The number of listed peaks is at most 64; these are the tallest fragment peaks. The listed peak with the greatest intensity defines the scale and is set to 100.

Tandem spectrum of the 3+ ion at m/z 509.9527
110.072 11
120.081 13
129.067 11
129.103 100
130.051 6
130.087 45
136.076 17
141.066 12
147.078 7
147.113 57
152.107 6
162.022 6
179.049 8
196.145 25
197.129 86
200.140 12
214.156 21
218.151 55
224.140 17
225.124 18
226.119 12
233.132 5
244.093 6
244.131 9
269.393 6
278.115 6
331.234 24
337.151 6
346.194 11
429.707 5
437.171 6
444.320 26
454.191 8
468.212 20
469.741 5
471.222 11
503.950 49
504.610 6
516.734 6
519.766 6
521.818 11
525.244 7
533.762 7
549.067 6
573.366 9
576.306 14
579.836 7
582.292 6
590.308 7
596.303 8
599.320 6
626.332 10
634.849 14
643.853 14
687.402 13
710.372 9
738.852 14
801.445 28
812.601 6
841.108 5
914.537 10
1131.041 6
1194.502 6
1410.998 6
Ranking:
#1 QLEDKLNNELLAK	firm, 99%
Explained intensity: 61% | Bonds covered: 10 of 12 | Neutral mass: 1526.836 Da | Peptide ends: one end was not made by the enzyme | Stretches of unproven order: Q1-L2, E3-D4
Identified fragments: 129.103 is y1-H2O, 130.087 is y1-NH3, 147.113 is y1, 200.140 is y2-H2O, 214.156 is a2, 218.151 is y2, 224.140 is b2-H2O, 225.124 is b2-NH3, 244.093 is int NE, 244.131 is int DK, 331.234 is y3, 444.320 is y4, 468.212 is b4-H2O, 469.741 is b8-NH3++, 471.222 is int LNNE, 503.950 is prec-H2O+++, 521.818 is y9++, 533.762 is b9-H2O++, 573.366 is y5, 590.308 is b10-H2O++, 596.303 is b5-H2O, 599.320 is b10++, 634.849 is y11-H2O++, 643.853 is y11++, 687.402 is y6, 710.372 is b6-NH3, 801.445 is y7, 914.537 is y8

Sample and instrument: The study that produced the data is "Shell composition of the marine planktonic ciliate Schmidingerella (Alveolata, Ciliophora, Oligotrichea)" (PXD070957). Conditions of this sample: organism: Schmidingerella; strain: SPMC 176; material: shells; medium: artificial seawater with f/2 medium, fed Heterocapsa triquetra and Isochrysis galbana; extract: proteinase K then trypsin digest. enzyme=trypsin. For these measurements the instrument was Q Exactive and fragmentation was done by HCD.